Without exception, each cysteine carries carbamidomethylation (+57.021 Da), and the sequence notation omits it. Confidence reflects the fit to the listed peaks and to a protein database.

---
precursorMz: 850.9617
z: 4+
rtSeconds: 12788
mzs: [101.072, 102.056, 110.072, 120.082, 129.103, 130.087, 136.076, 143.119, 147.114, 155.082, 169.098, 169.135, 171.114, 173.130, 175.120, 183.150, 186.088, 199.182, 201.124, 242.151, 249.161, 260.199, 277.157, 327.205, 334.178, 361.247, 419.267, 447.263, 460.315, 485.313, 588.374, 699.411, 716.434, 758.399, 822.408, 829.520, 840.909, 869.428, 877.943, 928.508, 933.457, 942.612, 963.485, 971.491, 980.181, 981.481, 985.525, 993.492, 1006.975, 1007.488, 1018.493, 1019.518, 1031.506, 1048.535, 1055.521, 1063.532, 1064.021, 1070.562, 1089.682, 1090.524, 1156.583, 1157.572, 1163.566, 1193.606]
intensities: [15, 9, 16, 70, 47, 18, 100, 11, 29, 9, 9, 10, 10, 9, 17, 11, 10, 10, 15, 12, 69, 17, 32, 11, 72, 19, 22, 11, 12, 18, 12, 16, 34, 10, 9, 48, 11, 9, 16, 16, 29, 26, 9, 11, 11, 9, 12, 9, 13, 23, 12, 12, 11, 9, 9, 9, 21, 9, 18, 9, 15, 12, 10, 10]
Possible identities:
#1 YLGLPGSLKWEDRGPSGQGQGQFLIQQVTLK 0.99
Modified residues: none
Monoisotopic mass: 3399.7939 Da
Explained intensity: 69%
Bond coverage: 14 of 30
Source protein: Mannosyl-oligosaccharide glucosidase (MOGS, Q13724)
Residues: 297-327
Organism: Homo sapiens
Neutral mass: 3399.818 Da
Stretches of unproven order: Y1-L2, P5-R13, G14-Q18, G19-Q22
Marked peaks: 147.114 [y1]; 260.199 [y2]; 361.247 [y3]; 460.315 [y4]; 588.374 [y5]; 716.434 [y6]; 829.520 [y7]; 942.612 [y8]; 1089.682 [y9]; 985.525 [y27+++]; 277.157 [b2]; 334.178 [b3]; 447.263 [b4]; 758.399 [b13++]; 971.491 [b18++]; 1156.583 [b22++]; 129.103 [y1-H2O]; 130.087 [y1-NH3]; 699.411 [y6-NH3]; 1070.562 [y20-NH3++]; 1055.521 [b20-NH3++]; 249.161 [a2]; 419.267 [a4]; 143.119 [internal LG-CO]; 155.082 [internal PG]; 171.114 [internal LG]; 173.130 [internal SL-CO]; 186.088 [internal GQ]; 201.124 [internal SL]; 242.151 [internal IQ]; 101.072 [Imm-Q]; 102.056 [Imm-E]; 120.082 [Imm-F]; 136.076 [Imm-Y]

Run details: The sample was taken from Homo sapiens. Recorded for this sample: material: cell line; strain: IOSE397. Digestion: trypsin. Fragment ions were generated by HCD.